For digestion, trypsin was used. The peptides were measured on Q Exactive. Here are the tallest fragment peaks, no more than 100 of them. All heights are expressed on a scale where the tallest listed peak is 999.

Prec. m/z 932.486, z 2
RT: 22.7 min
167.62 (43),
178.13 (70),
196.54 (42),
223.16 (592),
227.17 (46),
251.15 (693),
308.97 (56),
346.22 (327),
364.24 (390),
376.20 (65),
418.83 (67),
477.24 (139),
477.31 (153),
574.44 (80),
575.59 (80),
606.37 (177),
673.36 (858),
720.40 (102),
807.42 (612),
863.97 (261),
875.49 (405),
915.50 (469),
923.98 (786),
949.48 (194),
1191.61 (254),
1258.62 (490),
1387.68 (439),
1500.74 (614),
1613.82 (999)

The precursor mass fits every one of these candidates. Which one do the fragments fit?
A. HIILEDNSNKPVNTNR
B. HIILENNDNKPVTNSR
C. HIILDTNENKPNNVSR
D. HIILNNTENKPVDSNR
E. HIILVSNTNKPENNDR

HIILENNDNKPVTNSR (B).

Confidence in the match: 99%
Peaks accounted for:
223.16,a2+
251.15,b2+
346.22,b3-H2O+
364.24,b3+
376.20,y3+
477.24,y4+
477.31,b4+
606.37,b5+
673.36,y6+
720.40,b6+
807.42,y14++
863.97,y15++
915.50,y8+
923.98,precursor-NH3++
949.48,b8+
1191.61,b10+
1258.62,y11+
1387.68,y12+
1500.74,y13+
1613.82,y14+